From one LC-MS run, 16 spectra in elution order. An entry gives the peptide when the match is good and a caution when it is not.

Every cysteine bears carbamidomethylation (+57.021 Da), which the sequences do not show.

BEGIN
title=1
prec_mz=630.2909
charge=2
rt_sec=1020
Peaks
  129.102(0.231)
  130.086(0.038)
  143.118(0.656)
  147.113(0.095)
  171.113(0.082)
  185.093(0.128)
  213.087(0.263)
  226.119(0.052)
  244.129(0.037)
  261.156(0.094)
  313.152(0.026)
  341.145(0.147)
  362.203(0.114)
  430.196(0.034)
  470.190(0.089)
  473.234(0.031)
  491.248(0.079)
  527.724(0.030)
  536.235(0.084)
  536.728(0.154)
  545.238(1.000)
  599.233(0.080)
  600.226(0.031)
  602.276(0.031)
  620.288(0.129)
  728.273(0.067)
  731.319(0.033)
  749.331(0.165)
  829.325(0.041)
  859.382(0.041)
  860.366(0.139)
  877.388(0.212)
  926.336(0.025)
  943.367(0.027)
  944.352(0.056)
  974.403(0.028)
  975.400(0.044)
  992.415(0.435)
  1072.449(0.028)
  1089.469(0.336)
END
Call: GIPDQEEETNK
Estimated probability: 0.99
Matched intensity: 94% | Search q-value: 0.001 | Protein's organism: Escherichia coli | Neutral mass: 1258.567 Da
Marked peaks: 545.238 y9^2+, 143.118 a2, 992.415 y8, 1089.469 y9, 213.087 internal PD, 129.102 y1-18, 877.388 y7, 749.331 y6, 536.728 y9-17^2+, 341.145 internal PDQ, 860.366 y7-17, 620.288 y5, 185.093 internal PD-28, 362.203 y3, 147.113 y1, 261.156 y2, 470.190 internal PDQE, 536.235 y9-18^2+, 171.113 b2, 599.233 internal PDQEE, 491.248 y4, 728.273 internal PDQEEE, 859.382 y7-18, 130.086 y1-17, 244.129 y2-17, 430.196 y7-18^2+, 731.319 y6-18, 473.234 y4-18, 602.276 y5-18, 1072.449 y9-17, 974.403 y8-18

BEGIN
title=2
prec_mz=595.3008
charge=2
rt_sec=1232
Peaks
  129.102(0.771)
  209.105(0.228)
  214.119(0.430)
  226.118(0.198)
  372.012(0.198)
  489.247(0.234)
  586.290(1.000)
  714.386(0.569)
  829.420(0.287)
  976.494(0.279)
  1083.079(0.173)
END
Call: VNFDKPENAR
Estimated probability: 0.99
Matched intensity: 64% | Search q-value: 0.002 | Protein's organism: Escherichia coli | Neutral mass: 1188.587 Da
Marked peaks: 586.290 y5, 714.386 y6, 214.119 b2, 829.420 y7, 976.494 y8, 489.247 y4

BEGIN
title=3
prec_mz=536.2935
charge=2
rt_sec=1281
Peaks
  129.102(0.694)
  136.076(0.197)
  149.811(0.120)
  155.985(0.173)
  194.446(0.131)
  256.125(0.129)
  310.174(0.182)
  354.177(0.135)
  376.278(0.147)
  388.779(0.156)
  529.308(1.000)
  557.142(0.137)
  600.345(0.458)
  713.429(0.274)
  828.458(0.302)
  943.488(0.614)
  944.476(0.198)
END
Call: KDDLAPSLGR
Estimated probability: 0.99
Matched intensity: 52% | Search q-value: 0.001 | Protein's organism: Escherichia coli | Neutral mass: 1070.572 Da
Marked peaks: 529.308 y5, 943.488 y9, 600.345 y6, 828.458 y8, 713.429 y7

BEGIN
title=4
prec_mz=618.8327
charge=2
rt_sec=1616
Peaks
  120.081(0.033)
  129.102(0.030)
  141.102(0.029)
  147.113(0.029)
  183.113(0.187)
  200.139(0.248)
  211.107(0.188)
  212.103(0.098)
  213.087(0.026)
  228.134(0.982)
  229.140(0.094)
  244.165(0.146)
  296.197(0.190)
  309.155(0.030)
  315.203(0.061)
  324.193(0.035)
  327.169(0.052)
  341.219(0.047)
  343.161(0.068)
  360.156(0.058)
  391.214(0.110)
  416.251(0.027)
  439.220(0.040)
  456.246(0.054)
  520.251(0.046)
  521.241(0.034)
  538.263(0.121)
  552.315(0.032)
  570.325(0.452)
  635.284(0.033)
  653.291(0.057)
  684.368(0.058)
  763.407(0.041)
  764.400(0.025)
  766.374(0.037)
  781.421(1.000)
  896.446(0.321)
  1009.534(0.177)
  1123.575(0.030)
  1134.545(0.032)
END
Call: LNIDPNPGTAPK
Estimated probability: 0.75
Close rivals: something unlisted (0.25)
Neutral mass: 1235.651 Da
Marked peaks: 781.421 y8, 228.134 b2, 570.325 y6, 896.446 y9, 200.139 a2, 211.107 b2-17, 1009.534 y10, 244.165 y2, 538.263 internal PNPGTA, 391.214 y8^2+, 212.103 internal PN, 343.161 internal NID, 315.203 y3, 684.368 y7, 456.246 b4, 327.169 internal PGTA, 341.219 b3, 763.407 y8-18, 439.220 b4-17, 324.193 b3-17, 552.315 y6-18, 1123.575 y11, 309.155 internal PNP, 129.102 y1-18, 147.113 y1, 416.251 y4, 213.087 internal DP, 764.400 b7

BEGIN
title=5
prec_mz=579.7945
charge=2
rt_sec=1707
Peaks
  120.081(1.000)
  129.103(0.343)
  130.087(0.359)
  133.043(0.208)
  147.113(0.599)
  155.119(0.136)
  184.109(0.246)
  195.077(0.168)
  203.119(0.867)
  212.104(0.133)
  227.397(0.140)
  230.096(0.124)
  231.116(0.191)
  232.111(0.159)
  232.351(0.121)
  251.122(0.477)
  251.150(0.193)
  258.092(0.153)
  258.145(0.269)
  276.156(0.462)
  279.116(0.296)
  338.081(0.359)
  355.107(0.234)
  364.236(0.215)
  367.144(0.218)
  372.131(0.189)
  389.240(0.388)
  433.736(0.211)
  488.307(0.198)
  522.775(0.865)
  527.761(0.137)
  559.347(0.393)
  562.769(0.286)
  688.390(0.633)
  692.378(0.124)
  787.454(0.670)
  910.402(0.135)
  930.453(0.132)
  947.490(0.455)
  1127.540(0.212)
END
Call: NPCVEAVLEK
Estimated probability: 0.99
Matched intensity: 56% | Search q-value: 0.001 | Protein's organism: Escherichia coli | Neutral mass: 1157.574 Da
Marked peaks: 522.775 y9^2+, 787.454 y7, 688.390 y6, 147.113 y1, 276.156 y2, 947.490 y8, 559.347 y5, 389.240 y3, 130.087 y1-17, 129.103 y1-18, 258.145 y2-18, 184.109 a2, 355.107 b3-17, 133.043 immonium C(cam), 488.307 y4, 372.131 b3, 195.077 b2-17, 258.092 internal PC, 212.104 b2, 230.096 internal PC-28

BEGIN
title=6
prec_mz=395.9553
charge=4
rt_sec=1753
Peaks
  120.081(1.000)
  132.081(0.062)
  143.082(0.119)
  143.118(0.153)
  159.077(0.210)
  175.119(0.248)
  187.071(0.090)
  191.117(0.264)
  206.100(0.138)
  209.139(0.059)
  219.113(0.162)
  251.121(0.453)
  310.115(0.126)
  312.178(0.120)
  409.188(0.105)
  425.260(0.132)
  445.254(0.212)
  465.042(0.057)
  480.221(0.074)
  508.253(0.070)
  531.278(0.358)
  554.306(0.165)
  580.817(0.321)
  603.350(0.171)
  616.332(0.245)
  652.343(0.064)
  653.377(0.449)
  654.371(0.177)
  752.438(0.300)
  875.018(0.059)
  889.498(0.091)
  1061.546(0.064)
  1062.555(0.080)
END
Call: MFAAVGN[Deamidated]HVVELHR
Estimated probability: 0.95
Matched intensity: 77% | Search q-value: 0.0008 | Protein's organism: Escherichia coli | Neutral mass: 1579.792 Da
Marked peaks: 120.081 immonium F, 251.121 a2, 653.377 y5, 531.278 y9^2+, 580.817 y10^2+, 752.438 y6, 191.117 internal FA-28, 175.119 y1, 616.332 y11^2+, 445.254 y7^2+, 554.306 y4, 219.113 internal FA, 425.260 y3, 310.115 internal GN[Deamidated]H, 312.178 y2, 143.082 internal AA, 889.498 y7, 1062.555 y9 M+1, 1061.546 y9

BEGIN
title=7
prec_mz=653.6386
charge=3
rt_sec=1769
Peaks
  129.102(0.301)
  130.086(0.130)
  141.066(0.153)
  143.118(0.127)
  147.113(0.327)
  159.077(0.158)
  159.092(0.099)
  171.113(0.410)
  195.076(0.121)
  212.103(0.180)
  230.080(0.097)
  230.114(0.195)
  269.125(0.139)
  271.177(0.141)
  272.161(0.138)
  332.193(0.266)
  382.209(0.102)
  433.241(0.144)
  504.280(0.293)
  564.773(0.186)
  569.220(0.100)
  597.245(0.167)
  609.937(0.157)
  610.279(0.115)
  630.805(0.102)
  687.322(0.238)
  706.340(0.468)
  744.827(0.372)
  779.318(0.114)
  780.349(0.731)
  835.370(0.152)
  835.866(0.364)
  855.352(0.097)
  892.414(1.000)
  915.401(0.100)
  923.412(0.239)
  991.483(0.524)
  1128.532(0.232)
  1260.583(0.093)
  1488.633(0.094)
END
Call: LGTQAN[Deamidated]NMHVWSDATGQK
Estimated probability: 0.85
Close rivals: LGTQANN[Deamidated]MHVWSDATGQK (0.15)
Same sequence; the site is what is uncertain.
Matched intensity: 83% | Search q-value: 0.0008 | Protein's organism: Escherichia coli | Neutral mass: 1957.894 Da
Marked peaks under the best match: 892.414 y8, 780.349 y14^2+, 991.483 y9, 706.340 y7, 171.113 b2, 744.827 y13^2+, 835.866 y15-17^2+, 147.113 y1, 129.102 y1-18, 504.280 y5, 332.193 y3, 923.412 y17^2+, 687.322 y12^2+, 1128.532 y10, 230.114 internal TQ, 564.773 y10^2+, 212.103 internal TQ-18, 159.077 internal GT, 141.066 internal GT-18, 835.370 y15-18^2+, 433.241 y4, 272.161 b3, 130.086 y1-17, 143.118 a2, 382.209 b4-18, 159.092 immonium W, 1488.633 y13

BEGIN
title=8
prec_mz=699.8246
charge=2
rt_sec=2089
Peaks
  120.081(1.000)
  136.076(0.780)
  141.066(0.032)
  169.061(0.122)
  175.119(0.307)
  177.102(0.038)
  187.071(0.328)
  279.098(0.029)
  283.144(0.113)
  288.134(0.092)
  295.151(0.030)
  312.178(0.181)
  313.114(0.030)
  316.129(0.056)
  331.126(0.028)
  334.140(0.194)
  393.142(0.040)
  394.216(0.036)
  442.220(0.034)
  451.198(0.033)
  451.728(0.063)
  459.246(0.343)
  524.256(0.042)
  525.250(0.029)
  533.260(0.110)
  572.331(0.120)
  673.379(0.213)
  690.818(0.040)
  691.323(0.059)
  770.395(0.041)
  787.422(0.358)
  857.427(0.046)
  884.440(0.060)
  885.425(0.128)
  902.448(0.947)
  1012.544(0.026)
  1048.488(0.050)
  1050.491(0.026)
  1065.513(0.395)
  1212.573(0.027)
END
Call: EGFYN[Deamidated]NTIFHR
Estimated probability: 0.99
Matched intensity: 93% | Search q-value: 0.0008 | Protein's organism: Escherichia coli | Neutral mass: 1397.635 Da
Marked peaks: 120.081 immonium F, 902.448 y7, 136.076 immonium Y, 1065.513 y8, 787.422 y6, 459.246 y3, 187.071 b2, 175.119 y1, 673.379 y5, 334.140 b3, 312.178 y2, 885.425 y7-17, 169.061 b2-18, 572.331 y4, 533.260 y8^2+, 451.728 y7^2+, 884.440 y7-18, 691.323 parent-18^2+ M+1, 316.129 b3-18, 1048.488 y8-17, 524.256 y8-18^2+, 770.395 y6-17, 690.818 parent-18^2+, 393.142 internal YN[Deamidated]N, 394.216 y6^2+, 442.220 y3-17, 295.151 y2-17, 313.114 internal N[Deamidated]NT-18, 279.098 internal YN[Deamidated], 331.126 internal N[Deamidated]NT, 1212.573 y9

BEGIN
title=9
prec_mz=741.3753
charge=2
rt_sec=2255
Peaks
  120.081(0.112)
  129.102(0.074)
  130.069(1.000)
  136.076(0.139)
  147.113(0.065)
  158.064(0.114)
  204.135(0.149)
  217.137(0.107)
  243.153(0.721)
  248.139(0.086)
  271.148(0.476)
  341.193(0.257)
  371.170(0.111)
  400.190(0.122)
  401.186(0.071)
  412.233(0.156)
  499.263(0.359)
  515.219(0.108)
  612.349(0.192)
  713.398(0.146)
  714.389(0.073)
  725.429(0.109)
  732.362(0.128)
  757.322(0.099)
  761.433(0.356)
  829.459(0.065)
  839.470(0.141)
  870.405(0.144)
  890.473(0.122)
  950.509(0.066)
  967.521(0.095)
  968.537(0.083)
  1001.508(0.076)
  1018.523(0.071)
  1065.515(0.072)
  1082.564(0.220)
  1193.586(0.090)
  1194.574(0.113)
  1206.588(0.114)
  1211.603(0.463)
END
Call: [Delta:H(2)C(2)]-MLEDQNLISAHGK
Estimated probability: 0.80
Close rivals: something unlisted (0.20)
Neutral mass: 1480.736 Da
Marked peaks: 130.069 a1, 243.153 a2, 271.148 b2, 1211.603 y11, 499.263 y5, 341.193 y3, 1082.564 y10, 612.349 y6, 412.233 y4, 204.135 y2, 870.405 b7, 839.470 y8, 732.362 parent-18^2+, 400.190 b3, 158.064 b1, 1194.574 y11-17, 725.429 y7, 515.219 b4, 757.322 b6, 1193.586 y11-18, 129.102 y1-18, 950.509 y9-17, 147.113 y1

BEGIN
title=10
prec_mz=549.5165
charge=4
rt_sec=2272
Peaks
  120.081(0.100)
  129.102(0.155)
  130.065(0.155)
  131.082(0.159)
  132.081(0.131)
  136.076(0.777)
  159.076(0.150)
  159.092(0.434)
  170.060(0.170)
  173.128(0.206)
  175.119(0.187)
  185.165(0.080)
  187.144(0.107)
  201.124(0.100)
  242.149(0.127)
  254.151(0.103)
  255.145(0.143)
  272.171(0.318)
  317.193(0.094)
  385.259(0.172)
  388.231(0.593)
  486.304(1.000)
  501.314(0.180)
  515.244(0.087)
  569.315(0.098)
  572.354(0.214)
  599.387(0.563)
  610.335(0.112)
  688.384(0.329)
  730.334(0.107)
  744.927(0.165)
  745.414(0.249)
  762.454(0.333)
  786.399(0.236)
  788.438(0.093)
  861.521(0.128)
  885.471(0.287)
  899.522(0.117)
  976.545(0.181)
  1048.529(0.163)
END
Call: WSLVGEHNMHN[Deamidated]GLM[Oxidation]AIAAAR
Estimated probability: 0.65
Close rivals: WSLVGEHN[Deamidated]MHNGLM[Oxidation]AIAAAR (0.15); WSLVGEHN[Deamidated]M[Oxidation]HNGLMAIAAAR (0.05); something unlisted (0.15)
Same sequence; the site is what is uncertain.
Protein's organism: Escherichia coli | Neutral mass: 2194.037 Da
Marked peaks under the best match: 388.231 y4, 159.092 immonium W, 572.354 y6, 175.119 y1, 501.314 y5, 317.193 y3

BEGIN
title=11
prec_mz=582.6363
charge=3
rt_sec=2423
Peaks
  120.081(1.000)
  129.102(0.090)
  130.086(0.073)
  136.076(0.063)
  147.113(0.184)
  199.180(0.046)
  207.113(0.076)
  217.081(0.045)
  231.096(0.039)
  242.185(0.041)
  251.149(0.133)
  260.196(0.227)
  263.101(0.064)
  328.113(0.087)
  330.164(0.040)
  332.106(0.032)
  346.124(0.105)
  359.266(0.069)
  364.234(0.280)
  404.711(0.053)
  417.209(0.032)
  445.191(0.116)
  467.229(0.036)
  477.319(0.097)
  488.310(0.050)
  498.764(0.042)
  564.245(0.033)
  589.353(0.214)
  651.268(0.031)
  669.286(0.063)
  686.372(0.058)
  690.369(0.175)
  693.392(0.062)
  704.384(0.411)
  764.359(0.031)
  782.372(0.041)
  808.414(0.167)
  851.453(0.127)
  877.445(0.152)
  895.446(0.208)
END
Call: no reliable match
Neutral mass: 1744.887 Da

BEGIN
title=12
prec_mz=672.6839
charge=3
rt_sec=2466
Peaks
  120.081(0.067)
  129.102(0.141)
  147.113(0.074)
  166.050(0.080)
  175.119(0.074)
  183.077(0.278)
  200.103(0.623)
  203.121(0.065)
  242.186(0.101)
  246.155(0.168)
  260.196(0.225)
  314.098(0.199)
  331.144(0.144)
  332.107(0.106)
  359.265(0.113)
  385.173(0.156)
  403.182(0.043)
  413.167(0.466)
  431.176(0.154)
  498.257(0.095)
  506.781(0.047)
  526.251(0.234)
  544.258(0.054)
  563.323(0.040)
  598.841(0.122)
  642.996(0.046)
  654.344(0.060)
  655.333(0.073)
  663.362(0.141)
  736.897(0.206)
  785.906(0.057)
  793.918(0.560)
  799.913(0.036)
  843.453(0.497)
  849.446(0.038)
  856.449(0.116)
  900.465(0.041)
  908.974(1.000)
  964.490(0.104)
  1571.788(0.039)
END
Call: AQMVNFEALRPLAAEEAR
Estimated probability: 0.99
Matched intensity: 62% | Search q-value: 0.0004 | Protein's organism: Escherichia coli | Neutral mass: 2015.030 Da
Marked peaks: 908.974 y16^2+, 200.103 b2, 793.918 y14^2+, 843.453 y15^2+, 183.077 b2-17, 736.897 y13^2+, 246.155 y2, 331.144 b3, 663.362 y12^2+, 598.841 y11^2+, 856.449 y8, 964.490 y17-17^2+, 175.119 y1, 120.081 immonium F, 544.258 b5, 506.781 y9^2+, 900.465 y16-17^2+, 563.323 y10^2+

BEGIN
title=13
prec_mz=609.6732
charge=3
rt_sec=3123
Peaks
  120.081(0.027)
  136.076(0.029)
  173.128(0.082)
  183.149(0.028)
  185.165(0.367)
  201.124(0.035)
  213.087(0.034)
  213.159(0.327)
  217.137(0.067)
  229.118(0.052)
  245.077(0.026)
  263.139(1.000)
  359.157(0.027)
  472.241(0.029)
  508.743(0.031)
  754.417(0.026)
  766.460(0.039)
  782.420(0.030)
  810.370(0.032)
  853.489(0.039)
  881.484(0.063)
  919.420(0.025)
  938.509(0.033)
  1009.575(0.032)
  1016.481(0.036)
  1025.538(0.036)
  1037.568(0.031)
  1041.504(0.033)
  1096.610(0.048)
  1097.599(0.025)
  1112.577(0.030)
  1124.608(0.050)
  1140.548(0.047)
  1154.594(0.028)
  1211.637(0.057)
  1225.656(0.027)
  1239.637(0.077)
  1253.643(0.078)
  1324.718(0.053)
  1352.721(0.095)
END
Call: IVIDSGVDSGRPIGVVPF
Estimated probability: 0.55
Close rivals: something unlisted (0.45)
Neutral mass: 1825.998 Da
Marked peaks: 263.139 y2, 185.165 a2, 213.159 b2, 229.118 internal ID, 201.124 internal ID-28, 1225.656 y12-17, 359.157 internal DSGV, 120.081 immonium F

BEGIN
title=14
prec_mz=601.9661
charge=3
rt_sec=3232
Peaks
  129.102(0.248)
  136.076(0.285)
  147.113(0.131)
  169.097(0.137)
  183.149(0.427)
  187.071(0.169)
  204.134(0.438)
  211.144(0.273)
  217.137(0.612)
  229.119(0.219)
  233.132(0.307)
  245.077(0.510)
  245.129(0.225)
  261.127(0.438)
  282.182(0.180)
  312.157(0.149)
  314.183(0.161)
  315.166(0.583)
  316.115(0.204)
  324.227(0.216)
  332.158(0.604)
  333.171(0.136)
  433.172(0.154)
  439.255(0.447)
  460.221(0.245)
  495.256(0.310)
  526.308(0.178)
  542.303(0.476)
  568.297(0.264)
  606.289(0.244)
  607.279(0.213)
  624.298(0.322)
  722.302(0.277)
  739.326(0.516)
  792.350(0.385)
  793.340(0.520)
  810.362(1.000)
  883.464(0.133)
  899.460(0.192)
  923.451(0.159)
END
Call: no reliable match
Neutral mass: 1802.876 Da

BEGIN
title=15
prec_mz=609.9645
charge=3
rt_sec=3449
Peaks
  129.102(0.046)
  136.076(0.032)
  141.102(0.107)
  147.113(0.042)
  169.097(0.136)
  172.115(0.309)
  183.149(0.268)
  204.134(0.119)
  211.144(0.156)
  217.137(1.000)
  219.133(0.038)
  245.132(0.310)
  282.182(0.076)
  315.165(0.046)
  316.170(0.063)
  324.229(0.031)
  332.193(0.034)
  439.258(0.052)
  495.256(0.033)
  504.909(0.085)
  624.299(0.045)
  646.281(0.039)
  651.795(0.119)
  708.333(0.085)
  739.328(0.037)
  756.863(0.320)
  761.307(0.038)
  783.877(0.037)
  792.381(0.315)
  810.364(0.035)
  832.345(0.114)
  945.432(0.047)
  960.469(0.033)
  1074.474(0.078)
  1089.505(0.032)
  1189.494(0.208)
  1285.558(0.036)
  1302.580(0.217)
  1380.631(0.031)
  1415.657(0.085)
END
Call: MIAPILDEIADEYQGK with a sodium ion in place of a proton (+21.982 Da); the site is not settled
Estimated probability: 0.90
Protein's organism: Escherichia coli | Neutral mass: 1826.872 Da
Marked peaks: 217.137 a2, 756.863 y13^2+, 792.381 y14^2+, 245.132 b2, 183.149 internal PI-28, 1302.580 y11, 1189.494 y10, 211.144 internal PI, 169.097 internal AP, 204.134 y2, 651.795 y11^2+, 141.102 internal AP-28, 504.909 y13^3+, 708.333 y12^2+, 1415.657 y12, 1074.474 y9, 282.182 internal IAP, 316.170 b3, 439.258 internal PILD, 129.102 y1-18, 315.165 y3-17, 624.299 y5, 147.113 y1, 783.877 y14-17^2+, 739.328 y6, 1285.558 y11-17, 810.364 y7, 332.193 y3, 495.256 y4, 136.076 immonium Y, 324.229 internal PIL

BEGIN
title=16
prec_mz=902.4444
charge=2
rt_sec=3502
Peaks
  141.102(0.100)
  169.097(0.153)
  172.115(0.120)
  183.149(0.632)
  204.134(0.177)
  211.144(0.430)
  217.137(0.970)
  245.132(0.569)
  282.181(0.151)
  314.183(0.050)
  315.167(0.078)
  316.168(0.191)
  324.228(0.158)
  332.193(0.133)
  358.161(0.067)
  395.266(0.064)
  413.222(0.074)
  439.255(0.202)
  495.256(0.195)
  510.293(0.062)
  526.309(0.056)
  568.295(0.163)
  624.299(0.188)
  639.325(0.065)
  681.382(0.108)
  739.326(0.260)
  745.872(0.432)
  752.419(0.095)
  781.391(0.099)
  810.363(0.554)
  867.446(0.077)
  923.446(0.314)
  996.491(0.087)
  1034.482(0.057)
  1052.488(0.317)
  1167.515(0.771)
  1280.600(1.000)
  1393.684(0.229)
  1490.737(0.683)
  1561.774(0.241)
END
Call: no peptide assigned
Neutral mass: 1802.874 Da

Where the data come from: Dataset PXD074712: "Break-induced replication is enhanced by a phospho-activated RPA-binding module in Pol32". Species listed for the study: Escherichia coli and Saccharomyces cerevisiae. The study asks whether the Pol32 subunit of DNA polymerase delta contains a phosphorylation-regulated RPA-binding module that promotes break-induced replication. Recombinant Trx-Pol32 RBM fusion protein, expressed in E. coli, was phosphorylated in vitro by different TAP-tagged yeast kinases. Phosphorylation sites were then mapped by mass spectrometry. Sample conditions: material: recombinant Trx-Pol32 RBM (aa 248-264) fusion protein expressed in E. coli; treatment: in vitro kinase reaction with TAP-tagged Cdc5. The digest was prepared with trypsin. Data were collected with HCD fragmentation on Orbitrap Exploris 480.